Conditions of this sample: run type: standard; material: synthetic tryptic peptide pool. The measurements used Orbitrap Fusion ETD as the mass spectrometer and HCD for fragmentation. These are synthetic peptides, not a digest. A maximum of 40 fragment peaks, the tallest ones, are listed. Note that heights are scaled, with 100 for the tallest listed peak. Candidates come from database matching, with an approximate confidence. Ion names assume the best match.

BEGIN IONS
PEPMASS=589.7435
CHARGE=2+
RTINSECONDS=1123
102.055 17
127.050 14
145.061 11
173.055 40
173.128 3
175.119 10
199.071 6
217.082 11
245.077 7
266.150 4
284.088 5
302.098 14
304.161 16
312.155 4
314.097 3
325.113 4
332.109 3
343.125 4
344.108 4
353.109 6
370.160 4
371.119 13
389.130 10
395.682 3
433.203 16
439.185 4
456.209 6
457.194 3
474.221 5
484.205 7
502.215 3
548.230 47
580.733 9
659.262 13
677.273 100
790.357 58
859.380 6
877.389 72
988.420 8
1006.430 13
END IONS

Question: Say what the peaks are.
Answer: [(175.119, "y1+ +R"), (304.161, "y2+ +E"), (433.203, "y3+ +E"), (548.230, "y4+ +D"), (677.273, "y5+ +E"), (790.357, "y6+ +L"), (395.682, "y6++"), (877.389, "y7+ +S"), (1006.430, "y8+ +E"), (173.055, "b2+ +GD"), (302.098, "b3+ +E"), (389.130, "b4+ +S"), (502.215, "b5+ +L"), (659.262, "y5-H2O+"), (859.380, "y7-H2O+"), (988.420, "y8-H2O+"), (284.088, "b3-H2O+"), (371.119, "b4-H2O+"), (484.205, "b5-H2O+"), (145.061, "a2+"), (474.221, "a5+"), (580.733, "parent-H2O++"), (199.071, "internal ES-H2O"), (217.082, "internal ES"), (245.077, "internal DE"), (314.097, "internal DES-H2O"), (332.109, "internal DES"), (102.055, "immonium E")]

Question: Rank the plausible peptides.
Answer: {"GDESLEDEER": 0.99}